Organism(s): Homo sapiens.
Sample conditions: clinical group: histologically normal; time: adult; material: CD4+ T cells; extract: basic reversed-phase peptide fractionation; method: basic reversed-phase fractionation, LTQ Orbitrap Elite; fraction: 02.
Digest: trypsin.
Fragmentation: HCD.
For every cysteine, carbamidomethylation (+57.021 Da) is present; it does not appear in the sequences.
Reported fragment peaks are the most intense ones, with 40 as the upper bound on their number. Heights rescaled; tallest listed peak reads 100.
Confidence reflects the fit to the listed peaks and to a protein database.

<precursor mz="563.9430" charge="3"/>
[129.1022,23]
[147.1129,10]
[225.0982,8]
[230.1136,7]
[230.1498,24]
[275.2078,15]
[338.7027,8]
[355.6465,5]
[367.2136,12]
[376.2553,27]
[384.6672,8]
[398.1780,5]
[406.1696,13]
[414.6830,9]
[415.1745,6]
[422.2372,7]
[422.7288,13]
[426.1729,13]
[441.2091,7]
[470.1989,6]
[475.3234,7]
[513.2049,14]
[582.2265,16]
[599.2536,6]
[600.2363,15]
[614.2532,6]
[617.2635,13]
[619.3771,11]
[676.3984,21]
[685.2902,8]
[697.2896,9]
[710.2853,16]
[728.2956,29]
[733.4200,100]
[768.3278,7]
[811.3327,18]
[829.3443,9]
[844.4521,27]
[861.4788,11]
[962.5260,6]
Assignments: y1 +K at 147.1129, y2 +K at 275.2078, y3 +T at 376.2553, y4 +V at 475.3234, y6 +GS at 619.3771, y7 +G at 676.3984, y7^2+ at 338.7027, y8 +G at 733.4200, y8^2+ at 367.2136, y9 +Q at 861.4788, y10 +T at 962.5260, b4 at 426.1729, b5 +S at 513.2049, b6 +S at 600.2363, b7 +Q at 728.2956, b8 +T at 829.3443, b8^2+ at 415.1745, y1-18 at 129.1022, y9-17 at 844.4521, y9-18^2+ at 422.2372, y9-17^2+ at 422.7288, b6-18 at 582.2265, b7-18 at 710.2853, b7-18^2+ at 355.6465, b8-18 at 811.3327, b8-18^2+ at 406.1696, b9-18^2+ at 470.1989, a4 at 398.1780, int SH at 225.0982, int QT at 230.1136, int TK at 230.1498
Peptide call: [+43.0058]-ASSHSSQTQGGGSVTKK (99%)
Mods: carbamylation on the N-terminus
Molecular formula: C66H112N24O28
Calculated monoisotopic mass: 1688.8078 Da
Precursor mass error: -0.4 ppm
Backbone bonds with an ion: 12 of 16
Species: Homo sapiens
Order not fixed by the main ion series: A1-H4, G12-S13